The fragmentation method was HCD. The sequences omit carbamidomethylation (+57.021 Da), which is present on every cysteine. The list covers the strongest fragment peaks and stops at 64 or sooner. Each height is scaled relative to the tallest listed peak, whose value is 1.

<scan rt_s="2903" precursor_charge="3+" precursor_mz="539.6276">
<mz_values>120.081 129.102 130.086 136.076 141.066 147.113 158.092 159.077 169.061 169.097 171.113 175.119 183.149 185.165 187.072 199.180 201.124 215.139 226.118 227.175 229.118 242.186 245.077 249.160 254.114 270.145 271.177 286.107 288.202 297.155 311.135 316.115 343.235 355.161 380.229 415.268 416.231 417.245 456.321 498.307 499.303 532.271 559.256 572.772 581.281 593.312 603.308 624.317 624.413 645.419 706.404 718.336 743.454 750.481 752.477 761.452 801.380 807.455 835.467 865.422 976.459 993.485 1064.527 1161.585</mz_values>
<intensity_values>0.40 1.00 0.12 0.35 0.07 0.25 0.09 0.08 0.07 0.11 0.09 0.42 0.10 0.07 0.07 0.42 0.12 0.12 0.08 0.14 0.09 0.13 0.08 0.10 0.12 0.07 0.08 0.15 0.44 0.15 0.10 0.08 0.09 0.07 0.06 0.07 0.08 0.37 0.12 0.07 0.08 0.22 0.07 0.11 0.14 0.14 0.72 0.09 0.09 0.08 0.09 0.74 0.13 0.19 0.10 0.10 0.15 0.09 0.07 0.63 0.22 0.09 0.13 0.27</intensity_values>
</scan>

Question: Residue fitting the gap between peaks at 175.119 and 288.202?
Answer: Gap of 113.083 observed, consistent with residue mass 113.084 for leucine or isoleucine (L/I).

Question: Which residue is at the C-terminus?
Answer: Arginine (R).

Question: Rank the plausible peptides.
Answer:
#1 LLKTPAQFDADELR: 99%

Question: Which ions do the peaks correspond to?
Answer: imm. F at 120.081, y1-NH3 at 158.092, int(DA-CO) at 159.077, int(PA) at 169.097, y1 at 175.119, int(DA) at 187.072, a2 at 199.180, b2 at 227.175, int(LK) at 242.186, int(DE) at 245.077, int(TPA) at 270.145, y2-NH3 at 271.177, y2 at 288.202, int(PAQ) at 297.155, int(ADE) at 316.115, int(LKT) at 343.235, y3 at 417.245, b4 at 456.321, y4 at 532.271, y10-NH3(2+) at 572.772, y10(2+) at 581.281, y5 at 603.308, b6 at 624.413, y6 at 718.336